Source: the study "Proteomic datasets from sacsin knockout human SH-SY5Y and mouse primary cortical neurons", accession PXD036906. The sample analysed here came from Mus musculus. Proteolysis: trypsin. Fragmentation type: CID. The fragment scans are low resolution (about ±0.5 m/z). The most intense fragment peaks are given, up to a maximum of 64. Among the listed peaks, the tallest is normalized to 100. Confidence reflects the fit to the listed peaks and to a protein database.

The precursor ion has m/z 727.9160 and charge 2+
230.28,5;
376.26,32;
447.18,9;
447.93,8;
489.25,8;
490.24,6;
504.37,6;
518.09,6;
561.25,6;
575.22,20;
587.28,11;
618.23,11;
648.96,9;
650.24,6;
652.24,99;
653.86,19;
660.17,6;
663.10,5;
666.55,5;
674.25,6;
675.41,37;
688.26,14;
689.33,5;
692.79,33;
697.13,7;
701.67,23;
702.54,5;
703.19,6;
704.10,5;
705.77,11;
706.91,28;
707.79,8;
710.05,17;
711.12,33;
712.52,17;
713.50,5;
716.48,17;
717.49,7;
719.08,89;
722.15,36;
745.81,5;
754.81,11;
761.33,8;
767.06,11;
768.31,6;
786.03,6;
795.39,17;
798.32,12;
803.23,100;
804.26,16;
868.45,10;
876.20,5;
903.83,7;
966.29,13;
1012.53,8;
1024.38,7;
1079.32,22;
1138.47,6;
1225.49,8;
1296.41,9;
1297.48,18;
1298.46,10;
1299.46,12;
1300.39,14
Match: [TMT6plex]-SNSGLDYIK[TMT6plex] 99%
Modifications: a TMT 6/10/11-plex tag on the N-terminus and a TMT 6/10/11-plex tag on K9
Chemical formula: C59[13C]8H109N13[15N]2O20
Calculated mass: 1453.8182 Da
Mass error: -0.5 ppm
Bond coverage: 8 of 8
Taxon: Mus musculus
Assigned peaks: 376.26 = y1; 489.25 = y2; 518.09 = b3; 575.22 = b4; 652.24 = y3; 660.17 = a5; 688.26 = b5; 689.33 = b5 M+1; 719.08 = p-H2O^2+; 803.23 = b6; 804.26 = b6 M+1; 966.29 = b7; 1024.38 = y7; 1079.32 = b8; 1138.47 = y8